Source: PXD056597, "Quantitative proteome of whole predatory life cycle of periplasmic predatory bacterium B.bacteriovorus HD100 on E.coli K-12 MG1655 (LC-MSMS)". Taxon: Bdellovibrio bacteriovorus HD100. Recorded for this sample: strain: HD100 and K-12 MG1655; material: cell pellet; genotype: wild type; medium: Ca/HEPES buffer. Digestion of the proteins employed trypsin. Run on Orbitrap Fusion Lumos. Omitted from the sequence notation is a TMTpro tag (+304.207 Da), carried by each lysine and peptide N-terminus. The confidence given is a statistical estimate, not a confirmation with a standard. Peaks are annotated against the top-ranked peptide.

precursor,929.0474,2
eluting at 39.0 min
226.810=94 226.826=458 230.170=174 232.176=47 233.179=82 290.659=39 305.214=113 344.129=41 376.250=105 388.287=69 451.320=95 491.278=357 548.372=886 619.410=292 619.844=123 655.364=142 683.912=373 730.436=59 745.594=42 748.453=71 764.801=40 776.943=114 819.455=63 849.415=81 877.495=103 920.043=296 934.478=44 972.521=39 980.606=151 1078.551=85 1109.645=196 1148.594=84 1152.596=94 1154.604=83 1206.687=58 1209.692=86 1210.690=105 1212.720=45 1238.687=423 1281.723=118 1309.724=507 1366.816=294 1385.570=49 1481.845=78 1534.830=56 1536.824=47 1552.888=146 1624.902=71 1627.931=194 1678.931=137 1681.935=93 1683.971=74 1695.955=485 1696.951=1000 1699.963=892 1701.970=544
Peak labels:
  451.320 y1 +K
  548.372 y2 +P
  619.410 y3 +A
  748.453 y4 +E
  877.495 y5 +E
  1366.816 y7 +GK
  683.912 y7++
  1481.845 y8 +D
  376.250 b1 +A
  491.278 b2 +D
  980.606 b4 +GK
  1109.645 b5 +E
  1238.687 b6 +E
  619.844 b6++
  1309.724 b7 +A
  655.364 b7++
  730.436 y4-H2O
  1210.690 a6
  1281.723 a7
  920.043 precursor-H2O++
  305.214 cleaved tag
Suggested sequence: ADGKEEAPK
Confidence: 99%
Modifications: only the fixed ones | Elemental formula: C63[13C]21H140N14[15N]6O25 | Theoretical neutral mass: 1856.0825 Da | Intensity explained: 46% | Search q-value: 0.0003 | Protein: Small ribosomal subunit protein uS2 (rpsB, Q6MGY6) | Protein positions: 248-256 | Organism: Bdellovibrio bacteriovorus